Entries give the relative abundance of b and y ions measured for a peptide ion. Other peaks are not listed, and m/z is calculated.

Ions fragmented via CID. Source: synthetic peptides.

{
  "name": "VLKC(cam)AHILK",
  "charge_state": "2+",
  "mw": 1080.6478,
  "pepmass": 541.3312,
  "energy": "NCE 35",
  "mz": [213.160, 251.146, 260.197, 341.255, 355.194, 371.207, 373.281, 411.736, 435.255, 468.278, 491.797, 501.285, 510.340, 572.323, 581.377, 709.381, 741.408, 822.465, 869.503, 935.549, 982.587],
  "abundance": [6, 1, 12, 2, 2, 1, 8, 6, 100, 15, 47, 11, 15, 5, 17, 12, 81, 27, 53, 34, 2],
  "ann": ["b2", "b4++", "y2", "b3", "b6++", "y6++", "y3", "b7++", "y7++", "b8++", "y8++", "b4", "y4", "b5", "y5", "b6", "y6", "b7", "y7", "b8", "y8"]
}

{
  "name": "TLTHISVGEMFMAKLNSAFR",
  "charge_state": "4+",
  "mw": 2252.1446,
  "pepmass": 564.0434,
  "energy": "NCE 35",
  "mz": [175.119, 197.116, 215.139, 227.126, 279.164, 302.843, 316.187, 322.187, 327.184, 346.524, 354.195, 376.719, 393.224, 395.546, 405.229, 418.243, 439.227, 453.761, 469.751, 480.257, 482.241, 501.248, 516.263, 519.282, 534.271, 535.271, 553.958, 591.972, 592.816, 600.976, 608.805, 620.983, 644.662, 646.662, 653.362, 658.336, 674.325, 680.345, 693.685, 707.383, 709.844, 718.040, 722.857, 751.368, 752.430, 773.891, 800.902, 809.452, 835.478, 844.418, 887.455, 900.960, 906.516, 930.971, 938.494, 966.490, 1020.014, 1037.556, 1069.535, 1076.556, 1216.603],
  "abundance": [1, 1, 3, 2, 1, 1, 1, 2, 1, 1, 1, 1, 1, 19, 1, 5, 20, 21, 12, 3, 3, 6, 2, 46, 2, 17, 1, 1, 100, 2, 6, 2, 1, 2, 4, 29, 9, 12, 2, 4, 3, 2, 4, 11, 10, 2, 2, 4, 1, 2, 1, 1, 1, 1, 17, 1, 1, 1, 8, 1, 1],
  "ann": ["y1", "y3++", "b2", "b4++", "y7+++", "y8+++", "b3", "y2", "b6++", "y9+++", "y6++", "b7++", "y3", "y10+++", "b8++", "y7++", "y11+++", "y8++", "b9++", "y4", "y12+++", "y13+++", "b14+++", "y9++", "y14+++", "b10++", "b15+++", "b16+++", "y10++", "y16+++", "b11++", "b17+++", "b18+++", "y17+++", "b6", "y11++", "b12++", "y18+++", "b19+++", "y6", "b13++", "y19+++", "y12++", "y13++", "b7", "b14++", "y14++", "b8", "y7", "y15++", "b16++", "y16++", "y8", "b17++", "b9", "b18++", "y18++", "y9", "b10", "y19++", "b11"]
}

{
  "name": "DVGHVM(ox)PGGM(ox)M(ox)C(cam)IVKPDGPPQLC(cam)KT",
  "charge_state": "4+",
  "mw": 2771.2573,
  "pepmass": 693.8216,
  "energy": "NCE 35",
  "mz": [205.095, 215.103, 248.160, 261.141, 272.124, 325.171, 328.147, 373.697, 376.673, 405.184, 408.191, 409.183, 414.217, 422.223, 433.695, 447.239, 450.734, 507.213, 508.247, 508.251, 521.275, 538.278, 554.249, 556.774, 580.730, 587.289, 620.821, 624.942, 636.301, 643.949, 649.334, 655.287, 655.308, 660.746, 670.356, 676.300, 708.651, 717.288, 726.898, 746.387, 751.337, 752.340, 755.678, 766.822, 789.032, 806.913, 809.361, 830.869, 834.387, 842.375, 843.439, 853.395, 866.383, 879.396, 880.431, 886.417, 900.461, 936.909, 953.948, 965.420, 982.459, 1010.970, 1013.418, 1015.488, 1059.496, 1062.473, 1112.541, 1126.502, 1133.014, 1160.453, 1183.044, 1240.635, 1251.078, 1263.059, 1279.588, 1320.484, 1327.107, 1339.704, 1433.568, 1532.636, 1612.819],
  "abundance": [1, 1, 2, 1, 1, 1, 3, 2, 1, 5, 3, 3, 1, 5, 6, 1, 4, 28, 11, 11, 5, 4, 1, 7, 14, 16, 18, 3, 11, 7, 8, 100, 100, 13, 43, 12, 5, 25, 35, 22, 10, 3, 16, 23, 11, 61, 10, 5, 3, 8, 7, 61, 12, 4, 47, 1, 9, 5, 7, 26, 21, 2, 10, 3, 17, 1, 7, 4, 1, 1, 3, 1, 1, 1, 1, 1, 1, 1, 1, 1, 1],
  "ann": ["b4++", "b2", "y2", "y4++", "b3", "y5++", "b6++", "y6++", "b7++", "b8++", "y3", "b4", "y11+++", "y7++", "b9++", "y12+++", "y8++", "b10++", "y9++", "b5", "y4", "y14+++", "b15+++", "y10++", "b11++", "y15+++", "y11++", "b17+++", "y16+++", "b18+++", "y5", "b6", "y17+++", "b12++", "y12++", "b19+++", "b20+++", "b13++", "y13++", "y6", "b21+++", "b7", "y20+++", "b14++", "b22+++", "y14++", "b8", "b15++", "y22+++", "b23+++", "y7", "y23+++", "b9", "b16++", "y15++", "y24+++", "y8", "b17++", "y16++", "b18++", "y17++", "y18++", "b10", "y9", "y19++", "b20++", "y10", "b21++", "y20++", "b11", "b22++", "y11", "y22++", "b23++", "y23++", "b12", "b24++", "y12", "b13", "b14", "y14"]
}

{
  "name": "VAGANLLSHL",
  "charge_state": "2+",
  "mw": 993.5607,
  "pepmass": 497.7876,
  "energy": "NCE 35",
  "mz": [171.113, 228.134, 269.161, 299.171, 348.706, 356.193, 384.224, 412.735, 413.214, 432.240, 448.253, 469.277, 526.298, 582.361, 639.382, 696.404, 726.414, 767.441, 824.462, 863.473, 895.500],
  "abundance": [16, 6, 7, 7, 1, 19, 2, 4, 6, 24, 15, 36, 8, 13, 6, 32, 1, 7, 100, 4, 16],
  "ann": ["b2", "b3", "y2", "b4", "y6++", "y3", "y7++", "y8++", "b5", "b9++", "y9++", "y4", "b6", "y5", "b7", "y6", "b8", "y7", "y8", "b9", "y9"]
}

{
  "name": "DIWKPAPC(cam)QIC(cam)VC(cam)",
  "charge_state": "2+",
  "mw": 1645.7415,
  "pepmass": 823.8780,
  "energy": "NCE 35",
  "mz": [229.118, 278.117, 356.195, 415.198, 438.148, 543.293, 548.766, 551.232, 605.308, 616.783, 640.345, 679.290, 685.323, 709.823, 711.382, 734.857, 766.365, 808.435, 839.321, 936.374, 968.466, 1007.411, 1096.524, 1104.464, 1209.609, 1232.558, 1369.639, 1418.638, 1468.708, 1531.722],
  "abundance": [1, 7, 1, 21, 19, 11, 1, 8, 4, 5, 4, 5, 13, 59, 65, 19, 5, 5, 2, 79, 8, 4, 18, 100, 46, 23, 21, 2, 24, 1],
  "ann": ["b2", "y2", "b6++", "b3", "y3", "b4", "b9++", "y4", "b10++", "y10++", "b5", "y5", "b11++", "y11++", "b6", "b12++", "y12++", "b7", "y6", "y7", "b8", "y8", "b9", "y9", "b10", "y10", "b11", "y11", "b12", "y12"]
}

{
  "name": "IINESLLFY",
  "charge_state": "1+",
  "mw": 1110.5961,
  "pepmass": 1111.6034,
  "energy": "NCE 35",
  "mz": [329.150, 341.218, 442.234, 470.261, 555.318, 557.293, 642.350, 670.377, 771.392, 783.461, 885.435, 930.529, 998.519],
  "abundance": [1, 1, 1, 2, 1, 9, 4, 27, 1, 45, 9, 100, 1],
  "ann": ["y2", "b3", "y3", "b4", "y4", "b5", "y5", "b6", "y6", "b7", "y7", "b8", "y8"]
}

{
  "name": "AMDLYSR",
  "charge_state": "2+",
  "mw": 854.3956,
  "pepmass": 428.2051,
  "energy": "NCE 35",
  "mz": [175.119, 203.085, 262.151, 318.112, 327.166, 392.687, 425.214, 431.196, 538.298, 594.259, 653.325, 681.291, 784.366],
  "abundance": [24, 22, 9, 19, 20, 7, 2, 1, 13, 5, 100, 2, 1],
  "ann": ["y1", "b2", "y2", "b3", "y5++", "y6++", "y3", "b4", "y4", "b5", "y5", "b6", "y6"]
}

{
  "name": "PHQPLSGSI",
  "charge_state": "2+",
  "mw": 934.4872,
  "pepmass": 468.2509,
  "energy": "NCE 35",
  "mz": [132.102, 219.134, 235.119, 276.155, 330.677, 359.188, 363.178, 363.187, 402.704, 476.271, 573.314, 573.324, 660.346, 701.383, 717.368, 804.400, 838.442],
  "abundance": [1, 9, 31, 14, 3, 2, 58, 58, 32, 1, 100, 100, 36, 10, 13, 29, 1],
  "ann": ["y1", "y2", "b2", "y3", "b6++", "b7++", "b3", "y4", "b8++", "y5", "b5", "y6", "b6", "y7", "b7", "b8", "y8"]
}

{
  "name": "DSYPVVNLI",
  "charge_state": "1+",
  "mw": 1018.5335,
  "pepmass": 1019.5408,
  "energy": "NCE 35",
  "mz": [359.229, 366.130, 458.297, 463.182, 557.366, 562.251, 654.419, 661.319, 775.362, 817.482, 888.446, 904.514],
  "abundance": [1, 1, 3, 1, 1, 5, 62, 21, 18, 13, 100, 1],
  "ann": ["y3", "b3", "y4", "b4", "y5", "b5", "y6", "b6", "b7", "y7", "b8", "y8"]
}

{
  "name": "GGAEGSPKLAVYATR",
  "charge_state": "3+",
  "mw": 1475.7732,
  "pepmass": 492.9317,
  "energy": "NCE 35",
  "mz": [174.106, 175.119, 186.087, 255.637, 276.167, 305.171, 315.130, 340.690, 342.669, 347.204, 372.151, 397.232, 399.211, 434.730, 459.183, 461.279, 484.264, 509.806, 510.267, 553.322, 556.236, 565.796, 581.833, 601.314, 609.336, 646.354, 651.838, 680.373, 681.872, 684.331, 710.383, 793.457, 797.415, 868.452, 967.521, 1130.584],
  "abundance": [1, 2, 5, 23, 12, 19, 13, 5, 1, 42, 2, 3, 4, 37, 7, 2, 44, 17, 100, 14, 1, 21, 94, 9, 30, 45, 4, 6, 9, 3, 1, 2, 5, 21, 16, 1],
  "ann": ["y3++", "y1", "b3", "y4++", "y2", "y5++", "b4", "y6++", "b8++", "y3", "b5", "y7++", "b9++", "b10++", "b6", "y8++", "b11++", "y9++", "y4", "y10++", "b7", "b12++", "y11++", "b13++", "y5", "y12++", "b14++", "y6", "y13++", "b8", "y14++", "y7", "b9", "b10", "b11", "b12"]
}

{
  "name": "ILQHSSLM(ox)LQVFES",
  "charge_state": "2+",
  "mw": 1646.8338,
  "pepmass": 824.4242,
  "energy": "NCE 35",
  "mz": [235.092, 355.234, 382.161, 390.224, 481.229, 492.293, 579.325, 584.313, 609.288, 633.847, 647.311, 666.357, 707.382, 711.340, 722.372, 767.882, 771.903, 779.441, 869.407, 926.476, 982.491, 1039.560, 1069.523, 1156.555, 1167.619, 1266.688, 1293.614, 1413.756, 1421.673],
  "abundance": [1, 1, 9, 1, 7, 1, 1, 6, 8, 32, 1, 2, 29, 4, 9, 2, 100, 7, 3, 8, 1, 13, 1, 1, 25, 34, 1, 6, 1],
  "ann": ["y2", "b3", "y3", "b7++", "y4", "b4", "b5", "b10++", "y5", "b11++", "y11++", "b6", "b12++", "y12++", "y6", "y13++", "b13++", "b7", "y7", "b8", "y8", "b9", "y9", "y10", "b10", "b11", "y11", "b12", "y12"]
}

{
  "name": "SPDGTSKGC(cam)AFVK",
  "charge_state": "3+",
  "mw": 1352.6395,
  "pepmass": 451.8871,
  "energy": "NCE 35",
  "mz": [147.113, 185.092, 197.128, 246.181, 300.119, 312.662, 337.161, 341.173, 357.140, 393.250, 405.221, 445.687, 448.737, 458.188, 464.287, 481.206, 499.260, 527.771, 545.220, 554.740, 585.285, 604.274, 633.811, 673.315, 681.339, 730.337, 809.434, 890.367, 896.466, 961.404, 997.514, 1054.535, 1108.473],
  "abundance": [2, 11, 1, 1, 5, 1, 1, 2, 3, 2, 2, 12, 1, 1, 2, 1, 7, 40, 2, 3, 100, 4, 15, 1, 7, 1, 1, 1, 1, 1, 1, 1, 1],
  "ann": ["y1", "b2", "y3++", "y2", "b3", "y5++", "b7++", "y6++", "b4", "y3", "y7++", "b9++", "y8++", "b5", "y4", "b10++", "y9++", "y10++", "b6", "b11++", "y11++", "b12++", "y12++", "b7", "y6", "b8", "y7", "b9", "y8", "b10", "y9", "y10", "b11"]
}